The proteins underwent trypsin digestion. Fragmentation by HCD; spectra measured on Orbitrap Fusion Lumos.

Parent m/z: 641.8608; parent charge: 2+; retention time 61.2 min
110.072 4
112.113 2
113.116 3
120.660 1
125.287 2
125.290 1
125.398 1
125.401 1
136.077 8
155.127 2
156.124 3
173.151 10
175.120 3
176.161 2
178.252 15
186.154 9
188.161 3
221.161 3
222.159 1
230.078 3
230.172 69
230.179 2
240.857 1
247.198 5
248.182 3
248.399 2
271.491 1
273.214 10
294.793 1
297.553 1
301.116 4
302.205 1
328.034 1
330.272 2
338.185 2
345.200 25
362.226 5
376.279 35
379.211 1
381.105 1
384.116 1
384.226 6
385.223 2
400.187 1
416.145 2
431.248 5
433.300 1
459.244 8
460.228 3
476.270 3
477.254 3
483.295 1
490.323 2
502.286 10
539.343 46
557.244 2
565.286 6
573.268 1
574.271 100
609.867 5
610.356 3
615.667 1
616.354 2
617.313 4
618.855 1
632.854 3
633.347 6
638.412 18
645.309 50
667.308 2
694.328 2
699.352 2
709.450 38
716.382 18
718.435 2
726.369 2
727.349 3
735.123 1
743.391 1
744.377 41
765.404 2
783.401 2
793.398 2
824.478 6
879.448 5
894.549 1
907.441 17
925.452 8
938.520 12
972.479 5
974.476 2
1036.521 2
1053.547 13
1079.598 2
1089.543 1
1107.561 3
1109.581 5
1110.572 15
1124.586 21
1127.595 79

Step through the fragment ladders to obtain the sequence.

The uncharged mass of the precursor at m/z 641.8608 (2+) is 1281.707 Da.

y ions in order from the C-terminus, measured from water plus a proton (19.018):
y1 376.279: +357.261 = K(+229.16)
y2 539.343: +163.064 = Y
y3 638.412: +99.069 = V
y4 709.450: +71.038 = A
y5 824.478: +115.028 = D
y6 938.520: +114.042 = N
From the final y ion to the whole peptide (MH+): 344.19 = D with the terminal +229.16

b ladder, read from the N-terminal end, beginning with a proton (1.007):
b1 345.200: +344.193 = D with the terminal +229.16
b2 459.244: +114.044 = N
b3 574.271: +115.027 = D
b4 645.309: +71.038 = A
b5 744.377: +99.068 = V
b6 907.441: +163.064 = Y
MH+ - H2O - last b ion: 357.26 = K(+229.16)

Matched peptide: (+229.16)-DNDAVYK(+229.16). Calculated mass: 1281.697 Da.

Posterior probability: 99%
Fragment annotation: y1 = 376.279; y2 = 539.343; y3 = 638.412; y4 = 709.450; y5 = 824.478; y6 = 938.520; b1 = 345.200; b2 = 459.244; b3 = 574.271; b4 = 645.309; b5 = 744.377; b6 = 907.441; b3-NH3 = 557.244; b5-H2O = 726.369; b5-NH3 = 727.349; a2 = 431.248; a4 = 617.313; a5 = 716.382; a6 = 879.448; precursor-H2O 2+ = 632.854; precursor-NH3 2+ = 633.347; internal ND = 230.078; internal NDA = 301.116; internal NDAV = 400.187; immonium Y = 136.077; whole tag = 230.172